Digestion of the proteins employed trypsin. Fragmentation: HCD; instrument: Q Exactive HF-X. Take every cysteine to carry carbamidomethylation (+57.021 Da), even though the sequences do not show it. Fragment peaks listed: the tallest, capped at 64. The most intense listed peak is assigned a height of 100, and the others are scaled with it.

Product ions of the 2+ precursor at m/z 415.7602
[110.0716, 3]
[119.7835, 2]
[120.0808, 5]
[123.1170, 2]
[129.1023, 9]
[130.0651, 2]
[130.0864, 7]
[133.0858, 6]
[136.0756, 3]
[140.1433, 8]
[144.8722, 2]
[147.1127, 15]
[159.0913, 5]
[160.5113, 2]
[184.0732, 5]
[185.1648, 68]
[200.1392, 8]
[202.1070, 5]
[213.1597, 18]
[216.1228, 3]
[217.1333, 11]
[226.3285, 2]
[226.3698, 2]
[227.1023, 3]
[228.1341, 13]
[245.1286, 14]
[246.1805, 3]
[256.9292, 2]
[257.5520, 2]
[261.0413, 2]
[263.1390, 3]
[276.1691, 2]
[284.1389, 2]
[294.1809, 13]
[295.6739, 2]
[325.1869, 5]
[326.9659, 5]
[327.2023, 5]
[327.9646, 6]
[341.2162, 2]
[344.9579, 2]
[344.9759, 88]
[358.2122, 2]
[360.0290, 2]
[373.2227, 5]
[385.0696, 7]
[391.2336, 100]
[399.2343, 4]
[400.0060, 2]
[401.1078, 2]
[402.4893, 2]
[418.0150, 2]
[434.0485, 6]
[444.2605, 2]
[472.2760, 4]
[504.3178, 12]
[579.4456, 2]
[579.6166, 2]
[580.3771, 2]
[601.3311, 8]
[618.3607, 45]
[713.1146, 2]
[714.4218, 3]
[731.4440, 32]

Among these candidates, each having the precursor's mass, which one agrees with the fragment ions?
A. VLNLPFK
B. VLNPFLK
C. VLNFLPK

The answer is A. Matched fragment ions of the b and y series: 8 for A, 6 for B and 6 for C.

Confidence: secure, 99%
Explained peaks: imm. F (120.0808); y1-H2O (129.1023); y1-NH3 (130.0864); y1 (147.1127); a2 (185.1648); internal-LN-CO (200.1392); b2 (213.1597); internal-PF-CO (217.1333); internal-LN (228.1341); internal-PF (245.1286); y2-H2O (276.1691); y2 (294.1809); internal-NLP (325.1869); b3 (327.2023); internal-LNL (341.2162); internal-LPF (358.2122); y3-H2O (373.2227); y3 (391.2336); y4 (504.3178); y5-NH3 (601.3311); y5 (618.3607); y6-NH3 (714.4218); y6 (731.4440)